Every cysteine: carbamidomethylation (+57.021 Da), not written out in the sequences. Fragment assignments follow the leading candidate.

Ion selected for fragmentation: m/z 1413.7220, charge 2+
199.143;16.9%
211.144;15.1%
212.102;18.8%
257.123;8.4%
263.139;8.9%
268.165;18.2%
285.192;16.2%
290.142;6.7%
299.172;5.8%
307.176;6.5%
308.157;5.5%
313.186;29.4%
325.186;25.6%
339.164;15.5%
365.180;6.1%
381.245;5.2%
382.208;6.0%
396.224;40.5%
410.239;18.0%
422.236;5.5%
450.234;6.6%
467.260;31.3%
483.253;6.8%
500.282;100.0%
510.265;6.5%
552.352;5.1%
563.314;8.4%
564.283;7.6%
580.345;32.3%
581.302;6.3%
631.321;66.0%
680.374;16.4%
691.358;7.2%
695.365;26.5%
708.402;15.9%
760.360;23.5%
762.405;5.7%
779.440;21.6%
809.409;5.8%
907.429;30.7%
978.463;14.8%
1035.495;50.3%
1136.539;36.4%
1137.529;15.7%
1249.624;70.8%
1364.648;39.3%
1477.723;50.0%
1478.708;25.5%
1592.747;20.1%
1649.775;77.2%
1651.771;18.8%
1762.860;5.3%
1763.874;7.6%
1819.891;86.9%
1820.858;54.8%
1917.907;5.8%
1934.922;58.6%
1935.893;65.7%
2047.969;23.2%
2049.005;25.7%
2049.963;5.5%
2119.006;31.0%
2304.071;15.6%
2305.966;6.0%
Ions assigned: 500.282 is y_4 | 1819.891 is y_17 | 1649.775 is y_15 | 1249.624 is y_11 | 631.321 is y_5 | 1934.922 is y_18 | 1035.495 is y_9 | 1477.723 is y_13 | 396.224 is internal-PLGQ | 1364.648 is y_12 | 1136.539 is y_10 | 580.345 is b_6 | 467.260 is internal-PLGQA | 2119.006 is y_20 | 907.429 is y_7 | 313.186 is b_3 | 325.186 is internal-NPL | 760.360 is y_6 | 2047.969 is y_19 | 779.440 is b_8 | 1592.747 is y_14 | 212.102 is internal-NP | 268.165 is internal-PLG | 410.239 is b_4 | 199.143 is b_2 | 285.192 is a_3 | 708.402 is b_7 | 211.144 is internal-PL | 978.463 is y_8 | 257.123 is internal-GQA | 563.314 is b_6-NH3 | 1763.874 is y_16 isotope | 483.253 is y_4-NH3 | 290.142 is y_2 | 382.208 is internal-NPLG | 299.172 is internal-LGQ | 1917.907 is y_18-NH3 | 762.405 is b_8-NH3 | 1762.860 is y_16 | 552.352 is a_6
Possible peptides:
- VVNPLGQAIDGLGDIDLTGAFEMPLDR [almost certain, 98%]
Theoretical neutral mass: 2825.4269 Da | Precursor mass error: +0.9 ppm | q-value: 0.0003 | Order taken from the database: L5-G6, P24-L25, D26-R27

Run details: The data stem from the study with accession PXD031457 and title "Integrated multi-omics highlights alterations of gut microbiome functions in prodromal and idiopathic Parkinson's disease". Recorded for this sample: organism: human gut metagenome; material: feces. The proteins were cleaved with trypsin. Acquisition was done on Q Exactive HF.